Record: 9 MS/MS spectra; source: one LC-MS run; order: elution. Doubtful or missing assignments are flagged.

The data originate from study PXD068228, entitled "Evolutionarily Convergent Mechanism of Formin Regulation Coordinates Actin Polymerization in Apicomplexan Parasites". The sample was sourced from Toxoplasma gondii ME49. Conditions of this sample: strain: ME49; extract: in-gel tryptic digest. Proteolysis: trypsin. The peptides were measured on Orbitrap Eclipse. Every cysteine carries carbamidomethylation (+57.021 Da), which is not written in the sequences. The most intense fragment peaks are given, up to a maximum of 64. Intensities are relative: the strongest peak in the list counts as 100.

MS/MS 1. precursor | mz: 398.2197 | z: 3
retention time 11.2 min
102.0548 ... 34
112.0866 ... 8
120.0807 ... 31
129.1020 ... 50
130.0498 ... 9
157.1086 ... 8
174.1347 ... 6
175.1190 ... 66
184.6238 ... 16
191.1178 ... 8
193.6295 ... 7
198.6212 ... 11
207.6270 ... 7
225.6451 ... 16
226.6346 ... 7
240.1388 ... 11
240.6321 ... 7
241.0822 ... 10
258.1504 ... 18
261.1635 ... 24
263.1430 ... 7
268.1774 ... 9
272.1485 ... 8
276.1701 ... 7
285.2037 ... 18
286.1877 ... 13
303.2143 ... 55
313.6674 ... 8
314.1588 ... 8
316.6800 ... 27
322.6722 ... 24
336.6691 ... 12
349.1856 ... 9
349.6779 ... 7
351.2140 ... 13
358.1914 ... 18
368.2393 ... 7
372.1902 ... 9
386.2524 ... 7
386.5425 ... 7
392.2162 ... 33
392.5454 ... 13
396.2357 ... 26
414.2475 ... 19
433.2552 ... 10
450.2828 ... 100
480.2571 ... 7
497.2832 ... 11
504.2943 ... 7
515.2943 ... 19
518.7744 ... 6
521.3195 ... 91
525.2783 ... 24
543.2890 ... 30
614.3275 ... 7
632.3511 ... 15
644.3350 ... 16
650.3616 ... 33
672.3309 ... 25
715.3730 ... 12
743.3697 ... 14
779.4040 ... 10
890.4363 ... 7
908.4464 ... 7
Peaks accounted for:
m/z 175.1190: y1 +R
m/z 303.2143: y2 +K
m/z 650.3616: y5 +FAE
m/z 543.2890: b5
m/z 890.4363: b8 +FAE
m/z 157.1086: y1-H2O
m/z 285.2037: y2-H2O
m/z 286.1877: y2-NH3
m/z 414.2475: y3-H2O
m/z 207.6270: y3-H2O^2
m/z 632.3511: y5-H2O
m/z 316.6800: y5-H2O^2
m/z 525.2783: b5-H2O
m/z 392.2162: prec-H2O^3
m/z 392.5454: prec-NH3^3
m/z 102.0548: Imm-E
m/z 112.0866: Imm-R-NH3
m/z 120.0807: Imm-F
Ranked matches:
1. QLMGIFAEKR (0.35)
2. other (0.65)

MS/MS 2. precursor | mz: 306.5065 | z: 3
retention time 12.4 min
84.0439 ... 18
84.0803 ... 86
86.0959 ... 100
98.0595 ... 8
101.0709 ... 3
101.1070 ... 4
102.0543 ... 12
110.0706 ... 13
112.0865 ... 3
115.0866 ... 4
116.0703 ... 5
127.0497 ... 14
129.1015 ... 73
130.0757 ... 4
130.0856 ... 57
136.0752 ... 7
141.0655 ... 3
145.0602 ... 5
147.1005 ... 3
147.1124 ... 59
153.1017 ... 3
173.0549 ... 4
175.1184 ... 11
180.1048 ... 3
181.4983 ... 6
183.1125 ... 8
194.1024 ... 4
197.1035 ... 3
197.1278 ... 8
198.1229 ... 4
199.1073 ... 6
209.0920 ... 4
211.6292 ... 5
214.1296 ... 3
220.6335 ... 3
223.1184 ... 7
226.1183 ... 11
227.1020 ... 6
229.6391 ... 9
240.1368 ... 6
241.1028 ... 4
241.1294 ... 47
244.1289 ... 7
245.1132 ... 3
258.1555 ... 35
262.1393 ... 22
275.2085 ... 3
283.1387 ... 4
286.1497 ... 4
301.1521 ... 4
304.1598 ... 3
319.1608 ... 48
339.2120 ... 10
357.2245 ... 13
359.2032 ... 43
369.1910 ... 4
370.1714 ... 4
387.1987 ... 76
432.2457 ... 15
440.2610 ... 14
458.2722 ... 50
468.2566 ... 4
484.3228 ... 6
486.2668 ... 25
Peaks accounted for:
m/z 147.1124: y1 +K
m/z 262.1393: y2 +D
m/z 319.1608: y3 +G
m/z 432.2457: y4 +L
m/z 258.1555: b2 +TR
m/z 387.1987: b3 +E
m/z 194.1024: b3^2
m/z 486.2668: b4 +V
m/z 129.1015: y1-H2O
m/z 130.0856: y1-NH3
m/z 244.1289: y2-H2O
m/z 245.1132: y2-NH3
m/z 301.1521: y3-H2O
m/z 241.1294: b2-NH3
m/z 369.1910: b3-H2O
m/z 370.1714: b3-NH3
m/z 468.2566: b4-H2O
m/z 359.2032: a3
m/z 458.2722: a4
m/z 145.0602: int GD-CO
m/z 173.0549: int GD
m/z 286.1497: int RE
m/z 84.0439: Imm-E-H2O
m/z 84.0803: Imm-K-NH3
m/z 86.0959: Imm-L/I
m/z 101.1070: Imm-K
m/z 102.0543: Imm-E
m/z 112.0865: Imm-R-NH3
Ranked matches:
1. TREVLGDK (0.99)
Theoretical neutral mass: 916.4978 Da; Error: -0.1 ppm; Order not shown by the fragments: T1-R2

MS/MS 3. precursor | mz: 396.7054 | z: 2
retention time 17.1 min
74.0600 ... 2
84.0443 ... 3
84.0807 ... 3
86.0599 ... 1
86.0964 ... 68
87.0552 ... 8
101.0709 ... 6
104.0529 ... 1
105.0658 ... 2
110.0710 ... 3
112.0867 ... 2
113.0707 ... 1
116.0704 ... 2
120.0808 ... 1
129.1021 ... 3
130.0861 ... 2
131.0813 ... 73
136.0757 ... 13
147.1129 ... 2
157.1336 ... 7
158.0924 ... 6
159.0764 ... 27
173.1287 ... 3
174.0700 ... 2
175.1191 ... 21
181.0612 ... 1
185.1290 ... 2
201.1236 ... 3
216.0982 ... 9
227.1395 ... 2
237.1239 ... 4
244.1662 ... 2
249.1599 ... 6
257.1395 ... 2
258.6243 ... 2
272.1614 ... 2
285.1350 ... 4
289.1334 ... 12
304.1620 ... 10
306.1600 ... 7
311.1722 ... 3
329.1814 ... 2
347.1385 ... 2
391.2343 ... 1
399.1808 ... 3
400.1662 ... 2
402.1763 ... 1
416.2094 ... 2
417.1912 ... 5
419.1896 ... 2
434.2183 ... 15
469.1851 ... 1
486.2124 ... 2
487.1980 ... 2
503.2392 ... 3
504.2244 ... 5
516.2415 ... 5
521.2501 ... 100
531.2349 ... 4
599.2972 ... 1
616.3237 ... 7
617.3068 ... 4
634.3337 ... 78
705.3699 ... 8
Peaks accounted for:
m/z 175.1191: y1 +R
m/z 306.1600: y2 +M
m/z 434.2183: y3 +Q
m/z 521.2501: y4 +S
m/z 634.3337: y5 +L
m/z 705.3699: y6 +A
m/z 159.0764: b2 +SA
m/z 272.1614: b3 +L
m/z 158.0924: y1-NH3
m/z 289.1334: y2-NH3
m/z 416.2094: y3-H2O
m/z 417.1912: y3-NH3
m/z 503.2392: y4-H2O
m/z 504.2244: y4-NH3
m/z 616.3237: y5-H2O
m/z 617.3068: y5-NH3
m/z 131.0813: a2
m/z 244.1662: a3
m/z 157.1336: int AL-CO
m/z 173.1287: int LS-CO
m/z 185.1290: int AL
m/z 201.1236: int LS
m/z 216.0982: int SQ
m/z 311.1722: int LSQ-H2O
m/z 329.1814: int LSQ
m/z 347.1385: int SQM
m/z 84.0443: Imm-Q-NH3
m/z 86.0964: Imm-L/I
m/z 101.0709: Imm-Q
m/z 104.0529: Imm-M
m/z 112.0867: Imm-R-NH3
Ranked matches:
1. SALSQMR (0.99)
Theoretical neutral mass: 791.3960 Da; Error: +0.3 ppm; Order not shown by the fragments: none

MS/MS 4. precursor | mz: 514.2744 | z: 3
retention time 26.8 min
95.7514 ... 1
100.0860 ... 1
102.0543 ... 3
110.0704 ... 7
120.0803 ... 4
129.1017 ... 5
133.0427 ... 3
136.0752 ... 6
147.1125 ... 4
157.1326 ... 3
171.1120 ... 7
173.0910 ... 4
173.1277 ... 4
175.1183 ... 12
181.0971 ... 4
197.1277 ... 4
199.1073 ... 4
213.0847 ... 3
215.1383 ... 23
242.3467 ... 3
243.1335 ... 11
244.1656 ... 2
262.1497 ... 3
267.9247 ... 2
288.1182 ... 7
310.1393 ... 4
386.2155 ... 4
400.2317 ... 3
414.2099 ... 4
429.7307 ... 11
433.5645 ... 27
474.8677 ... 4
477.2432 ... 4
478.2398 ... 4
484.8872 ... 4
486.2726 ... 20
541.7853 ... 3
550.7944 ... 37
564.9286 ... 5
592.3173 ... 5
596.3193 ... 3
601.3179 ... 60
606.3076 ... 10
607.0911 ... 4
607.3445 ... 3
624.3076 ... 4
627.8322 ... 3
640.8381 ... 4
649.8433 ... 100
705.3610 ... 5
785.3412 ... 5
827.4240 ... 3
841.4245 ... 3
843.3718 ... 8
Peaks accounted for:
m/z 175.1183: y1 +R
m/z 400.2317: y3 +PQ
m/z 386.2155: y7^2
m/z 429.7307: y8^2 +S
m/z 486.2726: y9^2 +L
m/z 550.7944: y10^2 +E
m/z 601.3179: y11^2 +T
m/z 649.8433: y12^2 +P
m/z 433.5645: y12^3
m/z 243.1335: b2 +LE
m/z 841.4245: b8
m/z 541.7853: y10-H2O^2
m/z 592.3173: y11-H2O^2
m/z 640.8381: y12-H2O^2
m/z 705.3610: y13-H2O^2
m/z 215.1383: a2
m/z 171.1120: int PT-CO
m/z 181.0971: int PT-H2O
m/z 199.1073: int PT
m/z 102.0543: Imm-E
Ranked matches:
1. LEPTELSASGRPQR (0.99)
Theoretical neutral mass: 1539.8005 Da; Error: +0.6 ppm; Order not shown by the fragments: L1-E2, S9-R11, P12-Q13

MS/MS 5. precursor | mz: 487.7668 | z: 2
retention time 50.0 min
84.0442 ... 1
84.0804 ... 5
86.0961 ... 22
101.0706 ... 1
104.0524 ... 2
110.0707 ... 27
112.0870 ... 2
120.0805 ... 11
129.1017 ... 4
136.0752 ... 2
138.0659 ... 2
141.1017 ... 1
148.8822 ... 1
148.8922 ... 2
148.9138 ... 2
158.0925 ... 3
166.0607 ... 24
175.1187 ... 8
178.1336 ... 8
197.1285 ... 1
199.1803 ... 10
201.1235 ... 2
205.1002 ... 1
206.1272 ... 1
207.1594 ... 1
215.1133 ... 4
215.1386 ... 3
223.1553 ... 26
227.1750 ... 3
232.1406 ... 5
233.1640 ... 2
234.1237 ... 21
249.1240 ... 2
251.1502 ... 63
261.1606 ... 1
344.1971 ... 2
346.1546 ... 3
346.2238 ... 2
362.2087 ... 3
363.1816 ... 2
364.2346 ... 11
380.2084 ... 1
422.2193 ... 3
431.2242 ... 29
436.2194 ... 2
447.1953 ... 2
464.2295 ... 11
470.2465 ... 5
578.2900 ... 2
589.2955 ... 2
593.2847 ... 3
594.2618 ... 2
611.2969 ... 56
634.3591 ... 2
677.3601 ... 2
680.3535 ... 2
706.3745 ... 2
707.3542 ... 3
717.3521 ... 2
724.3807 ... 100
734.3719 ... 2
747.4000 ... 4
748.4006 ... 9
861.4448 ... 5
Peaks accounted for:
m/z 175.1187: y1 +R
m/z 232.1406: y2 +G
m/z 363.1816: y3 +M
m/z 464.2295: y4 +T
m/z 611.2969: y5 +F
m/z 724.3807: y6 +L
m/z 861.4448: y7 +H
m/z 431.2242: y7^2
m/z 251.1502: b2 +LH
m/z 364.2346: b3 +L
m/z 158.0925: y1-NH3
m/z 215.1133: y2-NH3
m/z 346.1546: y3-NH3
m/z 593.2847: y5-H2O
m/z 706.3745: y6-H2O
m/z 707.3542: y6-NH3
m/z 422.2193: y7-H2O^2
m/z 346.2238: b3-H2O
m/z 223.1553: a2
m/z 233.1640: int LF-CO
m/z 249.1240: int FT
m/z 261.1606: int LF
m/z 344.1971: int LFT-H2O
m/z 362.2087: int LFT
m/z 86.0961: Imm-L/I
m/z 104.0524: Imm-M
m/z 110.0707: Imm-H
m/z 112.0870: Imm-R-NH3
m/z 120.0805: Imm-F
Ranked matches:
1. LHLFTMGR (0.99)
Theoretical neutral mass: 973.5168 Da; Error: +2.3 ppm; Order not shown by the fragments: none

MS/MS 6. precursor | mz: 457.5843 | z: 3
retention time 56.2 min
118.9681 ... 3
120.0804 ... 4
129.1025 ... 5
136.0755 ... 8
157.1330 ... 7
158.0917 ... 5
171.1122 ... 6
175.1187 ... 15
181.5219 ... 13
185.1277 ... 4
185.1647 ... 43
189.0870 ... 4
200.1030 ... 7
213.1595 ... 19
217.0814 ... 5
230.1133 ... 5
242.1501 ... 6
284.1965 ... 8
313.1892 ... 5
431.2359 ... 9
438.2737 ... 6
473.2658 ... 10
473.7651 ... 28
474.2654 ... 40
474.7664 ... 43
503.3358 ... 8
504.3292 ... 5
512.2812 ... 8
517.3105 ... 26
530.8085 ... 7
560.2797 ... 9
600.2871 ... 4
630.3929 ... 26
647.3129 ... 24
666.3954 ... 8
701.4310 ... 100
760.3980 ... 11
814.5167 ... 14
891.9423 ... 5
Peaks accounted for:
m/z 175.1187: y1 +R
m/z 431.2359: y4 +ANA
m/z 560.2797: y5 +E
m/z 647.3129: y6 +S
m/z 760.3980: y7 +L
m/z 200.1030: b2 +AQ
m/z 313.1892: b3 +L
m/z 512.2812: b5 +QA
m/z 158.0917: y1-NH3
Ranked matches:
1. AQLQAVLSEANAR (0.99)
Theoretical neutral mass: 1369.7314 Da; Error: -0.2 ppm; Order not shown by the fragments: A1-Q2, Q4-A5, A10-A12
Another precursor seems to contribute: VLALTQLR (2+, m/z 457.30): b2 213.1595, b3 284.1965, y4 517.3105, y5 630.3929, y6 701.4310, y7 814.5167

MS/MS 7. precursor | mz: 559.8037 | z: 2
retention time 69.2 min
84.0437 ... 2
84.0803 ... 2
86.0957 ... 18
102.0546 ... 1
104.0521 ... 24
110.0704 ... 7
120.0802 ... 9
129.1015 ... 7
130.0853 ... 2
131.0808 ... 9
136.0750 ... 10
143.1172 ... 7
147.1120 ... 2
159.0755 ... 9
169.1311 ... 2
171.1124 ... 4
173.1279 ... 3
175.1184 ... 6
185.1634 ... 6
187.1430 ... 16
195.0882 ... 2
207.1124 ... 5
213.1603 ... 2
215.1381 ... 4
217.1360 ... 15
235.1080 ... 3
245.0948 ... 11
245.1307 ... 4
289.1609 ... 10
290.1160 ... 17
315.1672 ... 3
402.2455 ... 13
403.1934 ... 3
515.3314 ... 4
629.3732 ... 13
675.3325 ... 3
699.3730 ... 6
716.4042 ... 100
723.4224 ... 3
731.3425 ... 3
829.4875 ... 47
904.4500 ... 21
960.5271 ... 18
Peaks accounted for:
m/z 175.1184: y1 +R
m/z 289.1609: y3 +GG
m/z 402.2455: y4 +L
m/z 515.3314: y5 +L
m/z 629.3732: y6 +N
m/z 716.4042: y7 +S
m/z 829.4875: y8 +I
m/z 960.5271: y9 +M
m/z 159.0755: b2 +SA
m/z 290.1160: b3 +M
m/z 699.3730: y7-NH3
m/z 131.0808: a2
m/z 143.1172: int LG-CO
m/z 171.1124: int LG
m/z 217.1360: int MI-CO
m/z 245.1307: int MI
m/z 315.1672: int ISN
m/z 86.0957: Imm-L/I
m/z 104.0521: Imm-M
Ranked matches:
1. SAMISNLLGGR (0.99)
Theoretical neutral mass: 1117.5914 Da; Error: +1.3 ppm; Order not shown by the fragments: S1-A2

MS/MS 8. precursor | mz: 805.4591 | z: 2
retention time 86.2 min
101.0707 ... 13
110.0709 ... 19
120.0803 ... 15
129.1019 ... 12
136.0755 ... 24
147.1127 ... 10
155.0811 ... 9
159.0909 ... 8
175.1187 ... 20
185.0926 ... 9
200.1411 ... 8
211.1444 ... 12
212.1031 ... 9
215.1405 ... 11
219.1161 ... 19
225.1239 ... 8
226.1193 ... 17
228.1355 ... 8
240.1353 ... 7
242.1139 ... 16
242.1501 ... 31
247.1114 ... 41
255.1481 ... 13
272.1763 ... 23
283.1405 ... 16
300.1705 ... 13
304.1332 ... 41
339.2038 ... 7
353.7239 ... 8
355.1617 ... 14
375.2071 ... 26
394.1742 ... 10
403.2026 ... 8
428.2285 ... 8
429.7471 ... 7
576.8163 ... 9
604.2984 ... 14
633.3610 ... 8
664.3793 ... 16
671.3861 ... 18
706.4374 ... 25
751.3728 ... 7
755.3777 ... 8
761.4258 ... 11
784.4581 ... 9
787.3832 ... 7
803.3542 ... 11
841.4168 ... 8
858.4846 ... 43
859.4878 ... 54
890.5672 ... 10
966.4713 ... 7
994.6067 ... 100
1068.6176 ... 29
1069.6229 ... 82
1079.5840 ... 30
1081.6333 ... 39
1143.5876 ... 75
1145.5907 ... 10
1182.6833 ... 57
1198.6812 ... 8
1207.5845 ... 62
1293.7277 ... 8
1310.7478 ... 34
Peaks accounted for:
m/z 175.1187: y1 +R
m/z 671.3861: y6
m/z 784.4581: y7 +L
m/z 994.6067: y9 +PL
m/z 1081.6333: y10 +S
m/z 1182.6833: y11 +T
m/z 1310.7478: y12 +Q
m/z 300.1705: b2 +WL
m/z 428.2285: b3 +Q
m/z 1293.7277: y12-NH3
m/z 272.1763: a2
m/z 101.0707: Imm-Q
m/z 159.0909: Imm-W
Ranked matches:
1. WLQTSPLLAQSPLR (0.98)
Theoretical neutral mass: 1608.8988 Da; Error: +3.0 ppm; Order not shown by the fragments: W1-L2, P6-L7, A9-L13

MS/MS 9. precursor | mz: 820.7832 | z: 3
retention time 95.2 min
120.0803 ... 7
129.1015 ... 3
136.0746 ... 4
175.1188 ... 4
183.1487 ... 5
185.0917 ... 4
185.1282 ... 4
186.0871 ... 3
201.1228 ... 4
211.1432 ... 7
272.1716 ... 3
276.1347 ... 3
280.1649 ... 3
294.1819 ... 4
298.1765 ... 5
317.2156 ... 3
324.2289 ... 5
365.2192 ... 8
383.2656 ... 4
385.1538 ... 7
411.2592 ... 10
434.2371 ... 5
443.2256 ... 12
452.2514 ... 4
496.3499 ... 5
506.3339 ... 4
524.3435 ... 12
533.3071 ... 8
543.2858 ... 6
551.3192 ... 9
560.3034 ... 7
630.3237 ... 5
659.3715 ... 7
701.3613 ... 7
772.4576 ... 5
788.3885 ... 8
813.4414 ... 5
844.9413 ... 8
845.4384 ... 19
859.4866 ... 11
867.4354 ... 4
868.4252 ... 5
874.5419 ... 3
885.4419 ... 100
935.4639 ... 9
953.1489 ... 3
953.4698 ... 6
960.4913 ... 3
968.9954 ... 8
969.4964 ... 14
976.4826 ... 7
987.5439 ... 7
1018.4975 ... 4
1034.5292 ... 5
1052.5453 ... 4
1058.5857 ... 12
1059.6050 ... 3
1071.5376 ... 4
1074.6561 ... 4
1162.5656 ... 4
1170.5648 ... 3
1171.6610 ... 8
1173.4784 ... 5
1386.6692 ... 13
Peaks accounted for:
m/z 175.1188: y1 +R
m/z 272.1716: y2 +P
m/z 543.2858: y5 +PSS
m/z 630.3237: y6 +S
m/z 701.3613: y7 +A
m/z 788.3885: y8 +S
m/z 885.4419: y9 +P
m/z 443.2256: y9^2
m/z 1071.5376: y11 +SV
m/z 1386.6692: y14 +PSM
m/z 968.9954: y20^2
m/z 201.1228: b2 +LS
m/z 298.1765: b3 +P
m/z 411.2592: b4 +L
m/z 524.3435: b5 +L
m/z 1074.6561: b11
m/z 867.4354: y9-H2O
m/z 868.4252: y9-NH3
m/z 280.1649: b3-H2O
m/z 506.3339: b5-H2O
m/z 383.2656: a4
m/z 496.3499: a5
m/z 183.1487: int PL-CO
m/z 185.0917: int SP
m/z 211.1432: int PL
m/z 294.1819: int PPV
m/z 324.2289: int PLL
m/z 365.2192: int PPVA
m/z 452.2514: int PPVAS
m/z 551.3192: int PPVASV
m/z 969.4964: y20^2 iso1
Ranked matches:
1. LSPLLPPVASVPSMSVPSASPSSPR (0.90)
Theoretical neutral mass: 2459.3094 Da; Error: +7.5 ppm; Order not shown by the fragments: L1-S2, P6-V11, P12-M14, S15-V16, P21-S23